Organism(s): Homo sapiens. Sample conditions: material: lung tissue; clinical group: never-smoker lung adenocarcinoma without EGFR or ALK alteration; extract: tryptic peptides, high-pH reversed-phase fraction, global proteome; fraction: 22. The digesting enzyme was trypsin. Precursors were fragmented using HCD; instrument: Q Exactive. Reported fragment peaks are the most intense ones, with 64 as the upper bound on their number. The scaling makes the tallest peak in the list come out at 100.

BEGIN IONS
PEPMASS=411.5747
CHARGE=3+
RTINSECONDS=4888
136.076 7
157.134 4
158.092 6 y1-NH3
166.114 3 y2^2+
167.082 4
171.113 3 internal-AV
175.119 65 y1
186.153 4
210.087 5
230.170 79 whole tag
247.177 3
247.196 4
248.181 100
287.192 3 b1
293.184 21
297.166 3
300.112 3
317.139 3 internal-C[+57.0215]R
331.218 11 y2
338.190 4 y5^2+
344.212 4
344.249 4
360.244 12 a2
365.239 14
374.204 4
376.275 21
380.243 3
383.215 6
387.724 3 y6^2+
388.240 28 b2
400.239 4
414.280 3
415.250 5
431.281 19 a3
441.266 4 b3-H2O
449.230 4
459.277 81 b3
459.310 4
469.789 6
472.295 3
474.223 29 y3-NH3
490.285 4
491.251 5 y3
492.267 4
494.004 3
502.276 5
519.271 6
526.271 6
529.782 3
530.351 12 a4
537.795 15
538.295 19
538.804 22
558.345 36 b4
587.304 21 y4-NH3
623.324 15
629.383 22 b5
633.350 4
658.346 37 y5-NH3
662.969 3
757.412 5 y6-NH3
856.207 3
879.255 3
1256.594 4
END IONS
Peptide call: [+229.1629]-GTAVAIC[+57.0215]RR (confident, 99%)
Mods: a TMT 6/10/11-plex tag on the N-terminus and carbamidomethylation on C7
Elemental formula: C48[13C]4H94N17[15N]O14S
Backbone bonds with an ion: 8 of 8
Measured neutral mass: 1231.702 Da